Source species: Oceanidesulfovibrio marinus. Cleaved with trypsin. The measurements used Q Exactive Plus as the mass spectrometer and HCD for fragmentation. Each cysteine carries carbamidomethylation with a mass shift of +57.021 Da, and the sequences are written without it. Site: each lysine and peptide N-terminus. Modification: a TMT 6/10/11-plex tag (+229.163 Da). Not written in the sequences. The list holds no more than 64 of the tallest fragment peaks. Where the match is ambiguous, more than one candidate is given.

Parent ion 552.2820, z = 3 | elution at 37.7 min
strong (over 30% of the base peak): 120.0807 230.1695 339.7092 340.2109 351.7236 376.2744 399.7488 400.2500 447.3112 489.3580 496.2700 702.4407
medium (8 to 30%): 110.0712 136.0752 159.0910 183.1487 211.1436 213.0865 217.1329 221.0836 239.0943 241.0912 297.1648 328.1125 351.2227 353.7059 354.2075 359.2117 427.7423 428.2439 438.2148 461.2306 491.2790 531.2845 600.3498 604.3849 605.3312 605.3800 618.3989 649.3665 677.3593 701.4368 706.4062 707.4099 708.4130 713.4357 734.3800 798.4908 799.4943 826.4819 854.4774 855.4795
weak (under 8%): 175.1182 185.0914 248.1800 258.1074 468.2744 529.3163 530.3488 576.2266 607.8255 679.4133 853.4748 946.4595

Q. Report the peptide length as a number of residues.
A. The peptide is 10 residues long.

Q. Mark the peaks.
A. 376.2744 y1 +K; 447.3112 y2 +A; 461.2306 y6 2+; 491.2790 b2 +FN; 677.3593 b3 +W; 734.3800 b4 +G; 946.4595 b6 +PD; 530.3488 y3-CH4SO; 649.3665 a3; 328.1125 internal-PDD; 120.0807 immonium F; 159.0910 immonium W; 230.1695 intact tag

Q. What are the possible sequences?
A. FNWGPDDM(+15.99)AK
How sure: confident
Also possible: -
Another precursor seems to contribute: EHPLFPPDLK, charge 3, m/z 550.99; its peaks: 489.3580 y2; 496.2700 b2; 604.3849 y3; 701.4368 y4; 706.4062 b4; 798.4908 y5; 853.4748 b5